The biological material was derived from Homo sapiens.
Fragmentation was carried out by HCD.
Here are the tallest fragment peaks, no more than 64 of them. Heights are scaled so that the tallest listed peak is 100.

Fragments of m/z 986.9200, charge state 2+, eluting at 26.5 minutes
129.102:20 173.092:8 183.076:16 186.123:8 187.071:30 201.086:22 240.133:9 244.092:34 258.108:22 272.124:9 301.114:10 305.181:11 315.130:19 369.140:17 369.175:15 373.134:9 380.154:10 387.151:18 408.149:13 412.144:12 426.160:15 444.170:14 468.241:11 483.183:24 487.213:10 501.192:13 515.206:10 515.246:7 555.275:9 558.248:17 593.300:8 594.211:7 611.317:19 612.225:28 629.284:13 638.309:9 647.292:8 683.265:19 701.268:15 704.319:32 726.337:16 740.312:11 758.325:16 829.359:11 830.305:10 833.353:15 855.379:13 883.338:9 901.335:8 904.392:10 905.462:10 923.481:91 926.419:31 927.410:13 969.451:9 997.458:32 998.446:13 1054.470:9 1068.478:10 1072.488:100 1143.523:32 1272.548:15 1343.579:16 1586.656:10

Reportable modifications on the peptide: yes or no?
No.

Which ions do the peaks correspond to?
[(647.292, "y7+"), (704.319, "y8+"), (833.353, "y9+"), (904.392, "y10+"), (1072.488, "y12+"), (1143.523, "y13+"), (1272.548, "y14+"), (1343.579, "y15+"), (1586.656, "y18+"), (201.086, "b2+"), (258.108, "b3+"), (387.151, "b4+"), (444.170, "b5+"), (501.192, "b6+"), (701.268, "b8+"), (830.305, "b9+"), (901.335, "b10+"), (629.284, "y7-H2O+"), (1054.470, "y12-H2O+"), (183.076, "b2-H2O+"), (369.140, "b4-H2O+"), (426.160, "b5-H2O+"), (483.183, "b6-H2O+"), (612.225, "b7-H2O+"), (683.265, "b8-H2O+"), (883.338, "b10-H2O+"), (173.092, "a2+"), (186.123, "GK internal"), (187.071, "GE internal"), (240.133, "APA internal"), (244.092, "GEG internal"), (272.124, "AEA internal"), (301.114, "GEGG internal"), (315.130, "AGEG internal"), (369.175, "AEAP internal"), (373.134, "EGGE internal")]

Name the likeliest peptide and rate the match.
EAGEGGEAEAPAAEGGKDEAAG (confidence 99%)

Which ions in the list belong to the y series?
y7, y8, y9, y10, y12, y13, y14, y15 and y18.

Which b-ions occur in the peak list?
b2, b3, b4, b5, b6, b8, b9 and b10.

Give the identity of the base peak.
Assignment for m/z 1072.488: y12+, i.e. the last 12 residues (PAAEGGKDEAAG), charge 1+.

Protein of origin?
Myristoylated alanine-rich C-kinase substrate (MARCKS, P29966), residues 177 to 198.